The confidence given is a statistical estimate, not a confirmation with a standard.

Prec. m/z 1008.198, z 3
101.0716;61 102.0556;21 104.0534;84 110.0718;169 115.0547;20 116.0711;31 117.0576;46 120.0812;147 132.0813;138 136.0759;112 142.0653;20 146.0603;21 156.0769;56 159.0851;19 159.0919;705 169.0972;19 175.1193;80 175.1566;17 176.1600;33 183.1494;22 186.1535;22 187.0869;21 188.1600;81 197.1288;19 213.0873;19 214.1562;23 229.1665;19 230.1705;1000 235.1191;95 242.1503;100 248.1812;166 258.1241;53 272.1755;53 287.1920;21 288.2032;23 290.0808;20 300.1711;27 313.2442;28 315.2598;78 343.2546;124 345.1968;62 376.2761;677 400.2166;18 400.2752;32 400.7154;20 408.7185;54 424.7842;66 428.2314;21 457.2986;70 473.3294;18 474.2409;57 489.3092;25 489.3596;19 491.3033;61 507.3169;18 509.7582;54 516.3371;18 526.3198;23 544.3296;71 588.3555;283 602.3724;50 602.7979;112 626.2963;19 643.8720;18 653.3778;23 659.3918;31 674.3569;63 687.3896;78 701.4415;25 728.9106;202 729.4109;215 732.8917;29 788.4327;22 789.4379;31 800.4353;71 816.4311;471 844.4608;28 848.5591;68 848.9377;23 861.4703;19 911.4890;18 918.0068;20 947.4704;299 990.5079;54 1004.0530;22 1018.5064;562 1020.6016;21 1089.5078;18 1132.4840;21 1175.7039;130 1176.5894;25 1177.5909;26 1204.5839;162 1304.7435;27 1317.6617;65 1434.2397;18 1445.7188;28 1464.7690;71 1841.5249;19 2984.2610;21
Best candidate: (+229.16)-IGGSE(+14.02)EMAWLQIC(+57.02)EPTEK(+229.16)DK(+229.16)
Certainty: 90%
Modified residues: a TMT 6/10/11-plex tag on the N-terminus, methylation on E5, carbamidomethylation on C13, a TMT 6/10/11-plex tag on K18 and a TMT 6/10/11-plex tag on K20; Formula: C124[13C]12H219N28[15N]3O41S2; Protein: Myomesin 2 (Myom2, Q14BI5); Residues: 1279-1298; Taxon: Mus musculus; Order not shown by the fragments: P15-T16
Identified fragments: Imm-Q (101.0716), Imm-E (102.0556), Imm-M (104.0534), Imm-W (159.0919), int LQ-CO (214.1562), tag ion (230.1705), int LQ (242.1503), int AW (258.1241), int WL-CO (272.1755), int C(+57.02)E (290.0808), int WL (300.1711), a1 (315.2598), b1 (343.2546), y1 (376.2761), b2 (400.2752), y3^2 (424.7842), int WLQ (428.2314), b3 (457.2986), y4^2 (489.3092), y2 (491.3033), a4 (516.3371), b4-H2O (526.3198), b4 (544.3296), y6^2 (588.3555), y7-H2O^2 (643.8720), a5 (659.3918), b5 (687.3896), y8^2 (732.8917), a6 (788.4327), y9^2 (789.4379), int PTEK(+229.16)D (800.4353), b6 (816.4311), y10-H2O^2 (844.4608), y3 (848.5591), b7 (947.4704), a8 (990.5079), b8 (1018.5064), y6 (1175.7039), a9 (1176.5894), a9+i (1177.5909), b9 (1204.5839), y7 (1304.7435), b10 (1317.6617), b11 (1445.7188), y8 (1464.7690)

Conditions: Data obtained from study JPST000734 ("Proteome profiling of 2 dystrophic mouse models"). The biological material was derived from Mus musculus. Recorded for this sample: strain: C57BL/6 background; material: tibialis anterior muscle; health: mixed: healthy and Duchenne muscular dystrophy models; multiplexed genotypes: wild type, mdx, mdx52 (3 mice each); fraction: IEF fraction 47. The proteins had been digested by trypsin. Instrument: Q Exactive (fragmentation by HCD).